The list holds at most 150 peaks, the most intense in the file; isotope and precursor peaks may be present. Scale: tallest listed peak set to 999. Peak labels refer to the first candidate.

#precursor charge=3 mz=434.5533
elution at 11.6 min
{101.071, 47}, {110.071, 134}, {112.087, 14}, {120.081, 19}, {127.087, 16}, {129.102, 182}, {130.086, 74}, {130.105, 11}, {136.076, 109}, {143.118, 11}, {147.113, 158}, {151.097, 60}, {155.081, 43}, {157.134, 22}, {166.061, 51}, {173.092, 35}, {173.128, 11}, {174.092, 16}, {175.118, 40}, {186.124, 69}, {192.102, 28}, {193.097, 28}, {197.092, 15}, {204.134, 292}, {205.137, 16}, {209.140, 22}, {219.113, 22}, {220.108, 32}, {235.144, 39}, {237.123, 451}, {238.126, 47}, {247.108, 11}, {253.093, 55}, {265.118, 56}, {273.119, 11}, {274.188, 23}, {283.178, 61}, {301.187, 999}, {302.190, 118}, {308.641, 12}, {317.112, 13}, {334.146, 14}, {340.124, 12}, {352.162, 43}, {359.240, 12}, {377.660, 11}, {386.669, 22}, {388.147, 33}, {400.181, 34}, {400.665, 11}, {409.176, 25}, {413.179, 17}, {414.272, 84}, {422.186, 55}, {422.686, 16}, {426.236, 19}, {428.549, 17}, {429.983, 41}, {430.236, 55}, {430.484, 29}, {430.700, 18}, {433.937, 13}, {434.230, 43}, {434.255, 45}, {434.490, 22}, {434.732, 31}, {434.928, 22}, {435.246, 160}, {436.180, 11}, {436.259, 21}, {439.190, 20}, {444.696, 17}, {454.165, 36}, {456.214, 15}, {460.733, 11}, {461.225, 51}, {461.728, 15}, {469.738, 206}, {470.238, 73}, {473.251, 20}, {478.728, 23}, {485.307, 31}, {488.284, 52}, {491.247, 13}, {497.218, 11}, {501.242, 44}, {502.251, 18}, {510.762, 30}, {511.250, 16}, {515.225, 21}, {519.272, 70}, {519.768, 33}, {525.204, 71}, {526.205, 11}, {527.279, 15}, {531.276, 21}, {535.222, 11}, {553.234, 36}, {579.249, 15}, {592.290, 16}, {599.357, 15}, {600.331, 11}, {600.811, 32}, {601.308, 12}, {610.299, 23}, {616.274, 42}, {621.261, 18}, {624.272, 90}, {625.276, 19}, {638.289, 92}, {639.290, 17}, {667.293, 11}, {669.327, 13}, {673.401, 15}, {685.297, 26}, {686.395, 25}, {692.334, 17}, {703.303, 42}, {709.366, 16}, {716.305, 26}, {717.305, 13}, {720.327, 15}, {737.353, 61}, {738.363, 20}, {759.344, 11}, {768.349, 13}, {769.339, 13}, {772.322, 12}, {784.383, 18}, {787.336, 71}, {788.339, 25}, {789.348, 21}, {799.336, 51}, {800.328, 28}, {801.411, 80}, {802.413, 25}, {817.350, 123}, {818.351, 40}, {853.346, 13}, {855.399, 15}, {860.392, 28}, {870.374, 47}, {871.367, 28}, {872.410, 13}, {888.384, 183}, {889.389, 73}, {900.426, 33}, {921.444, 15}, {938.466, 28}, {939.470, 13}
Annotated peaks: immonium H (110.071), int(PG-CO) (127.087), y(1)-H2O (129.102), y(1)-NH3 (130.086), y(1)-H2O iso1 (130.105), immonium Y (136.076), y(1) (147.113), y(3)^2 (151.097), int(PG) (155.081), y(2)-H2O (186.124), y(2) (204.134), y(2) iso1 (205.137), a(2) (237.123), a(2) iso1 (238.126), b(2)-H2O (247.108), int(HD) (253.093), b(2) (265.118), int(SNA) (273.119), y(3)-H2O (283.178), y(3) (301.187), y(3) iso1 (302.190), b(5)^2 (308.641), int(HDS) (340.124), int(VHD) (352.162), int(DSNA) (388.147), b(7)-NH3^2 (400.665), b(7)^2 (409.176), y(4) (414.272), prec-H2O^3 (428.549), b(8)-NH3^2 (436.180), int(VHDS) (439.190), b(8)^2 (444.696), int(HDSN) (454.165), y(9)-H2O^2 (460.733), y(9)-NH3^2 (461.225), y(9)-NH3^2 iso1 (461.728), y(9)^2 (469.738), y(9)^2 iso1 (470.238), a(4) (473.251), y(5) (485.307), b(4) (501.242), y(10)-NH3^2 (510.762), int(YVHD) (515.225), y(10)^2 (519.272), y(11)-NH3^2 (592.290), y(6) (599.357), y(11)^2 (600.811), y(11)^2 iso1 (601.308), b(5) (616.274), b(6)-H2O (685.297), b(6) (703.303), y(8)-NH3 (784.383), a(7) (789.348), b(7)-H2O (799.336), b(7)-NH3 (800.328), y(8) (801.411), y(8) iso1 (802.413), b(7) (817.350), b(7) iso1 (818.351), a(8) (860.392), b(8)-H2O (870.374), b(8)-NH3 (871.367), b(8) (888.384), b(8) iso1 (889.389), y(9)-NH3 (921.444), y(9) (938.466), y(9) iso1 (939.470)
Peptide call: TYVHDSNALPGK
P(correct): 99%
Formula: C57H88N16O19
Theoretical neutral mass: 1300.6412 Da
Precursor error: -2.4 ppm
Matched intensity: 68%
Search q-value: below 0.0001
Source protein: UDP-N-acetylglucosamine--N-acetylmuramyl-(pentapeptide) pyrophosphoryl-undecaprenol N-acetylglucosamine transferase (murG, B2UPW1)
Stretches of unproven order: none

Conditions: Biological source: Akkermansia muciniphila ATCC BAA-835. Conditions of this sample: strain: MucT (ATCC BAA-835); material: cells; medium: basal medium; treatment: vehicle control; time: 12 h. Digestion was done with trypsin. Fragment spectra were generated by HCD and measured on Orbitrap Exploris 480.